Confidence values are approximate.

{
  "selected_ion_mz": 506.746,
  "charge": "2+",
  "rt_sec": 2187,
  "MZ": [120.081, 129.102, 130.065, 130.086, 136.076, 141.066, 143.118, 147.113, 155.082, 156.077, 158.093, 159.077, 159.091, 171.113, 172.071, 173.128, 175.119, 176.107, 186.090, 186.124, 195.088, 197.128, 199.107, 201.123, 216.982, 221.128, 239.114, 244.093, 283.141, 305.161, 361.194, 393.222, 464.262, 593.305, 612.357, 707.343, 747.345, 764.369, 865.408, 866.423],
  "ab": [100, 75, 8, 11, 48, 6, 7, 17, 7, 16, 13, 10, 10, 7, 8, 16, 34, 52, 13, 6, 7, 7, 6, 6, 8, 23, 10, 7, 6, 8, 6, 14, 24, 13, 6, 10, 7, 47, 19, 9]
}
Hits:
1) FTGNEAAFR | high, 99%
Chemical formula: C45H65N13O14
Bond coverage: 7 of 8
Peak identities: 120.081 (Imm-F); 141.066 (int TG-H2O); 158.093 (y(1)-NH3); 159.077 (int TG); 172.071 (int GN); 175.119 (y(1)); 221.128 (a(2)); 244.093 (int NE); 305.161 (y(2)-NH3); 393.222 (y(3)); 464.262 (y(4)); 593.305 (y(5)); 707.343 (y(6)); 747.345 (y(7)-NH3); 764.369 (y(7)); 865.408 (y(8))

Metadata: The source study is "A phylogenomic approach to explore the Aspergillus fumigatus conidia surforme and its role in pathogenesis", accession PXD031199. Experimental condition: material: conidial surface peptides (trypsin shaving); medium: potato dextrose agar. Digestion protease: trypsin. The spectra were recorded on Q Exactive HF.